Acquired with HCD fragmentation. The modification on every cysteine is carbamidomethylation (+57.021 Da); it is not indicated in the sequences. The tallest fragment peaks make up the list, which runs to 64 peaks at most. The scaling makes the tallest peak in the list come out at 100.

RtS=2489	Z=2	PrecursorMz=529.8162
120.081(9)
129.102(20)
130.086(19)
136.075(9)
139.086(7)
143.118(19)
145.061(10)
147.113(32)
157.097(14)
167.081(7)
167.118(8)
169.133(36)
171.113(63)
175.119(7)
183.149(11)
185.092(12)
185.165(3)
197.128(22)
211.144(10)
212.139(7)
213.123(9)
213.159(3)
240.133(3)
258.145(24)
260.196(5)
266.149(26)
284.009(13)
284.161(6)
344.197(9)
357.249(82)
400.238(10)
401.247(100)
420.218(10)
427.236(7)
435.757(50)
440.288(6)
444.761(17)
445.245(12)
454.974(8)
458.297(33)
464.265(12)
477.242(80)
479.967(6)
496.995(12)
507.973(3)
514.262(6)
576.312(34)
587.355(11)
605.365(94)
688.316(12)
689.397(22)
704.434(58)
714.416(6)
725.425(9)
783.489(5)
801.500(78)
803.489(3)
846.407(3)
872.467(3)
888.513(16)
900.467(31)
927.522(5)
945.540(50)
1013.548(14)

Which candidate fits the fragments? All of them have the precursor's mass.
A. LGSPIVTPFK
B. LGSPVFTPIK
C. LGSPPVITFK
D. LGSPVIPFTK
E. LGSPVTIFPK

Selected: B, LGSPVFTPIK. In terms of matched b and y ions, the counts are 9 for A, 12 for B, 9 for C, 10 for D and 10 for E.

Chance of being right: 99%
Peak annotations: [(120.081, "imm(F)"), (129.102, "y1-18"), (130.086, "y1-17"), (143.118, "a2"), (145.061, "GS internal"), (147.113, "y1"), (157.097, "SP-28 internal"), (167.081, "SP-18 internal"), (169.133, "PV-28 internal"), (171.113, "b2"), (183.149, "PI-28 internal"), (185.092, "SP internal"), (197.128, "PV internal"), (211.144, "PI internal"), (240.133, "b3-18"), (258.145, "b3"), (260.196, "y2"), (266.149, "SPV-18 internal"), (284.161, "SPV internal"), (344.197, "PVF internal"), (357.249, "y3"), (401.247, "y7^2+"), (435.757, "y8-18^2+"), (440.288, "y4-18"), (444.761, "y8^2+"), (445.245, "PVFT internal"), (458.297, "y4"), (464.265, "y9-18^2+"), (587.355, "y5-18"), (605.365, "y5"), (704.434, "y6"), (888.513, "y8"), (927.522, "y9-18"), (945.540, "y9")]